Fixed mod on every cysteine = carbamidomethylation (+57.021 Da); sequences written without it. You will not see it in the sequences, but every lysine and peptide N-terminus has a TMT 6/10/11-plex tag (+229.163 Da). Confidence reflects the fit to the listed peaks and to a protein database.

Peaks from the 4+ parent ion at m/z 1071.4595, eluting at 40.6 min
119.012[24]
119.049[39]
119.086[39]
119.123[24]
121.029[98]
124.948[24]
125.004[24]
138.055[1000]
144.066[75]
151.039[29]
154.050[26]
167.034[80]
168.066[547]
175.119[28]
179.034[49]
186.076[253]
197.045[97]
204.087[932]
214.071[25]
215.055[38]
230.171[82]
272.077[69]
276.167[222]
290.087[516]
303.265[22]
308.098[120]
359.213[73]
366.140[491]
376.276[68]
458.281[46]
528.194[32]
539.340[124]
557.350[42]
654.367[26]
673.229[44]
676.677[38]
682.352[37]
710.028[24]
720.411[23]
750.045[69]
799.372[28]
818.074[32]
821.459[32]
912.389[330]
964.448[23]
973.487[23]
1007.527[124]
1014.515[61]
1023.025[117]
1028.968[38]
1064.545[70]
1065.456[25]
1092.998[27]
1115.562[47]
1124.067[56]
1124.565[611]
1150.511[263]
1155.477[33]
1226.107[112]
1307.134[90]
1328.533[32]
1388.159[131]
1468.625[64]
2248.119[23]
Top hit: LTEFTHN(HexNAc4Hex5NeuGc2)STMDYK with an M+1 precursor
How sure: 90%
Mods: an N-glycan of composition HexNAc4Hex5NeuGc2 on N7 | Chemical formula: C169[13C]8H279N25[15N]2O91S | Theoretical neutral mass: 4280.7964 Da | Bond coverage: 6 of 12 | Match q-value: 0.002 | Protein: Complement factor H (Cfh, P06909) | Residues: 767-779 | Observed mass: 4281.809 Da (M+1 peak)
Assigned peaks: 138.055: HexNAc fragment oxonium, 144.066: HexNAc fragment oxonium, 168.066: HexNAc-2H2O oxonium, 186.076: HexNAc-H2O oxonium, 204.087: HexNAc oxonium, 230.171: tag ion, 290.087: NeuGc-H2O oxonium, 308.098: NeuGc oxonium, 366.140: HexHexNAc oxonium, 376.276: y1, 528.194: Hex2HexNAc oxonium, 539.340: y2, 654.367: y3, 682.352: Y0^3+, 720.411: b4, 750.045: Y1^3+, 821.459: b5, 973.487: y6, 1023.025: Y0^2+, 1124.565: Y1^2+, 1226.107: Y2^2+, 1307.134: Y3^2+, 1388.159: Y4^2+, 2248.119: Y1

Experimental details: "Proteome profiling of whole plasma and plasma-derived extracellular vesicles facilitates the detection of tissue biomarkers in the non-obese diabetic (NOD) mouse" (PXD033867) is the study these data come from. Source species: Mus musculus. Plasma from pre-diabetic NOD mice (a type 1 diabetes model) was profiled as whole depleted plasma and as plasma-derived extracellular vesicle fractions. The aim was to test whether parallel analysis increases proteome depth and helps find tissue-enriched proteins. Sample conditions: strain: NOD; fraction: HiRIEF fraction 01. The proteins were cleaved with trypsin. Acquired on Q Exactive HF with HCD.